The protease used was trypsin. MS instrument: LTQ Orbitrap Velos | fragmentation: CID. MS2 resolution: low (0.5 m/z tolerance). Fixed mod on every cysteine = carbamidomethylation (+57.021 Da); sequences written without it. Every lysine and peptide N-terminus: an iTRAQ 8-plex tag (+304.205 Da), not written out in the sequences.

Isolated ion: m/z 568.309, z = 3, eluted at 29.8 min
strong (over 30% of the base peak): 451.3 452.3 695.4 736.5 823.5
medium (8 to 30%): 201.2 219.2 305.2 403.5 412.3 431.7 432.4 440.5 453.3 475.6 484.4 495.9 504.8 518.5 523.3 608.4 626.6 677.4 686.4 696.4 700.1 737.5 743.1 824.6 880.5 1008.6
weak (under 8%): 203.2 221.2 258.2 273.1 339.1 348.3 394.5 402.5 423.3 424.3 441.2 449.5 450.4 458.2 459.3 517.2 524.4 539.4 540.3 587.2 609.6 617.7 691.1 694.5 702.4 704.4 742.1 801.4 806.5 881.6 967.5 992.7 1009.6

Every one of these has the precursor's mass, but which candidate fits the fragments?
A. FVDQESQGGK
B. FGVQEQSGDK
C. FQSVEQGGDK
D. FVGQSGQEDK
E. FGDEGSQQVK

The answer is D.

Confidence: confident
Assigned peaks: b(1) = 452.3, y(1) = 451.3, y(3) = 695.4, b(4) = 736.5, y(4) or b(5) = 823.5, y(9)^2 = 626.6, b(5)^2 or y(4)^2 = 412.3, y(5) or b(6) = 880.5, y(6)^2 = 484.4, a(2) = 523.3, b(6)-H2O^2 or y(5)-H2O^2 = 431.7, b(7)^2 = 504.8, b(7)-H2O^2 = 495.9, b(3) = 608.4, b(1) 13C = 453.3, y(3) 13C = 696.4, y(3)-H2O = 677.4, b(4) 13C = 737.5, b(7) = 1008.6, y(6) = 967.5, b(3) 13C = 609.6, y(7)-H2O^2 = 539.4, b(7) 13C = 1009.6, a(1) = 424.3, y(3)^2 = 348.3